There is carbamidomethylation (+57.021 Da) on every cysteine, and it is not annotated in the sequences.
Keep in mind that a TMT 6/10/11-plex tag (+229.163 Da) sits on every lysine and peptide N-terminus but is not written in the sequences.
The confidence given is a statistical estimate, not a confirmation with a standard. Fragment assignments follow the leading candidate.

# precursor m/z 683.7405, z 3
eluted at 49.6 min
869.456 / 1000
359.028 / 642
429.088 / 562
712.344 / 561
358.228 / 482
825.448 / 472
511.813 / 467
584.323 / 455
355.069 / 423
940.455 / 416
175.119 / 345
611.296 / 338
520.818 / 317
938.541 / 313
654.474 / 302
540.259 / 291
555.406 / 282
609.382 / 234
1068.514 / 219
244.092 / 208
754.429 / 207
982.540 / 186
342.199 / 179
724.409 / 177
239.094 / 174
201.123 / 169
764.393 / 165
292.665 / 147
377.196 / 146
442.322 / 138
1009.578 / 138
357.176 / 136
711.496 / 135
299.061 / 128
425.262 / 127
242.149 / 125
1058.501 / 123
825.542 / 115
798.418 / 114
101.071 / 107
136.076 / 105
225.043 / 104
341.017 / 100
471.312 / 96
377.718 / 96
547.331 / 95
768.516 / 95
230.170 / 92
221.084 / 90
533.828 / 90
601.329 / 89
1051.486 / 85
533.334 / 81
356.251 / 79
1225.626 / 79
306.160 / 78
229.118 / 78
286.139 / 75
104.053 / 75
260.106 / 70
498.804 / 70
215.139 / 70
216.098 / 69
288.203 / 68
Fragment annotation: 175.119 y1 +R, 288.203 y2 +L, 425.262 y3 +H, 609.382 y5 +AL, 724.409 y6 +D, 938.541 y8 +LT, 1009.578 y9 +A, 442.322 b2 +VI, 555.406 b3 +I, 654.474 b4 +V, 711.496 b5 +G, 768.516 b6 +G, 825.542 b7 +G, 230.170 cleaved tag
Peptide: VIIVGGGNTALTDALHLR
ID confidence: 99%
PTMs: only the fixed ones
Elemental formula: C88[13C]4H158N25[15N]O26
Calculated monoisotopic mass: 2048.1945 Da
Mass error: +2.5 ppm
Matched intensity: 19%
Bond coverage: 13 of 17
Order taken from the database: V1-I2, N8-T9, L11-T12, A14-L15
Probable second peptide in the scan: QIPDDMELIYVETPR [z=3] - 471.312 b2, 601.329 y5, 764.393 y6, 798.418 b5, 1058.501 b7

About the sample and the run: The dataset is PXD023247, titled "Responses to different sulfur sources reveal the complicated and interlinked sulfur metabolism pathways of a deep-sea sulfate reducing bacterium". Species sampled: Oceanidesulfovibrio marinus. Conditions of this sample: run type: fraction series; strain: CS1; material: cells. Protease used: trypsin. MS2 spectra: HCD, acquired on Q Exactive Plus.